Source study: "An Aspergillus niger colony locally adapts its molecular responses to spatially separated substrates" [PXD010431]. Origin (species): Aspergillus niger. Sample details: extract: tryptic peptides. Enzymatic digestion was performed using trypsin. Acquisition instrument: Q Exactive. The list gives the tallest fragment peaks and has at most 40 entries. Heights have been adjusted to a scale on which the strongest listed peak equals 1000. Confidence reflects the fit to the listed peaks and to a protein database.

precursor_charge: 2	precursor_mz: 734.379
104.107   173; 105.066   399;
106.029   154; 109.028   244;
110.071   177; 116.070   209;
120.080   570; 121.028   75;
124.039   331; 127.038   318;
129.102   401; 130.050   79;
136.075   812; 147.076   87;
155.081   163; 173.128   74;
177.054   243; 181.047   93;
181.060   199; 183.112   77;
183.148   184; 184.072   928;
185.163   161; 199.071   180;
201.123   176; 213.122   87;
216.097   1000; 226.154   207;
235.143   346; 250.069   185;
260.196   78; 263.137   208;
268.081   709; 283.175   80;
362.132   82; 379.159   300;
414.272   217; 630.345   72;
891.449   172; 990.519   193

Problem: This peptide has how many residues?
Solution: 13 residues long.

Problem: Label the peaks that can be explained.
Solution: {"260.196": "y2", "414.272": "y4", "630.345": "y6", "891.449": "y8", "990.519": "y9", "216.097": "b2", "379.159": "b3", "199.071": "b2-NH3", "362.132": "b3-NH3", "283.175": "internal GPK", "120.080": "imm F", "136.075": "imm Y"}

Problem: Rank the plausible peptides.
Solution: SQYVVFNSEGPKL [99%]

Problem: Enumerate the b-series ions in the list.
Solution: b2 and b3.